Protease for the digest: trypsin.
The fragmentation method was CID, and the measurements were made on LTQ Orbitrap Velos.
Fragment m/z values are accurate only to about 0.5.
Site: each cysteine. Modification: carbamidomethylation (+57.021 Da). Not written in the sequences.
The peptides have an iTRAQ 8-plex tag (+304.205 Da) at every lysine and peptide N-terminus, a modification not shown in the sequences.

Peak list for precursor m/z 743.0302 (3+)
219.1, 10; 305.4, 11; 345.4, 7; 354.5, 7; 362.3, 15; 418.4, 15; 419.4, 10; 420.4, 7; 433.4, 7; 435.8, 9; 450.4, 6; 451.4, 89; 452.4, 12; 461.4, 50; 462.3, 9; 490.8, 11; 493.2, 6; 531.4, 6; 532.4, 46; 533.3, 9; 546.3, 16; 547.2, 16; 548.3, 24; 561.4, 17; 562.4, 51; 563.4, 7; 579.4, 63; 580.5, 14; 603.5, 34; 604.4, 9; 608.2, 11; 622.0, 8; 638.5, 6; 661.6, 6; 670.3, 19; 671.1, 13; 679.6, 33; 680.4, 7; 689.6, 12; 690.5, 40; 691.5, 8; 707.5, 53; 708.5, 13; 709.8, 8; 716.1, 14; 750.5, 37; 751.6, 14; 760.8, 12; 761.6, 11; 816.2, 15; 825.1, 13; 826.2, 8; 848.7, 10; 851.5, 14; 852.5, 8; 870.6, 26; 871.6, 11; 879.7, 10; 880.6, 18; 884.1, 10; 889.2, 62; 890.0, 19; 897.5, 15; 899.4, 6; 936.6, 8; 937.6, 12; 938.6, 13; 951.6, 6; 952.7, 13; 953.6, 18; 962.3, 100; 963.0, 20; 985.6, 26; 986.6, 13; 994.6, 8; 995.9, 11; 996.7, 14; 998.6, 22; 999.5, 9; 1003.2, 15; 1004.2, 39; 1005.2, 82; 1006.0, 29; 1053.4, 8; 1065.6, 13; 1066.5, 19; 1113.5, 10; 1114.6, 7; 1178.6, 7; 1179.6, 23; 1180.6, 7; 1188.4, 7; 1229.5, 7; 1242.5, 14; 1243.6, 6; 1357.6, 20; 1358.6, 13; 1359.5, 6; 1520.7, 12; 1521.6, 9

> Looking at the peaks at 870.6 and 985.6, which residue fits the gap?
A residue mass of 115.0, that of aspartate (D), matches the observed gap of 115.0.

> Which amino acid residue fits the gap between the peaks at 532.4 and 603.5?
Peak-to-peak difference 71.1; matches alanine (A), residue mass 71.0.

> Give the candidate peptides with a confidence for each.
GVAAM[+15.9949]TM[+15.9949]DEDYQQK (near certain)

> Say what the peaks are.
y1 at 451.4, y2 at 579.4, y3 at 707.5, y3++ at 354.5, y4 at 870.6, y4++ at 435.8, y5 at 985.6, y7 at 1229.5, y11++ at 848.7, y12++ at 884.1, b1 at 362.3, b2 at 461.4, b3 at 532.4, b4 at 603.5, b5 at 750.5, b6 at 851.5, b7 at 998.6, b8 at 1113.5, b9 at 1242.5, b9++ at 622.0, b10 at 1357.6, b10++ at 679.6, b11 at 1520.7, b11++ at 760.8, b12++ at 825.1, b13++ at 889.2, y2-NH3 at 562.4, y3-NH3 at 690.5, b7-H2O++ at 490.8, b8-H2O++ at 548.3, y1 13C at 452.4, b2 13C at 462.3, b3 13C at 533.3, y2-NH3 13C at 563.4, y2 13C at 580.5, b4 13C at 604.4, y3-NH3 13C at 691.5, y3 13C at 708.5, b5 13C at 751.6, y4 13C at 871.6, y5 13C at 986.6, b7 13C at 999.5, b9 13C at 1243.6, b10 13C at 1358.6, b11 13C at 1521.6

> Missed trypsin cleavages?
No, none.

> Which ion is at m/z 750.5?
The signal at m/z 750.5 corresponds to b5, namely the first 5 residues (GVAAM), charge 1+.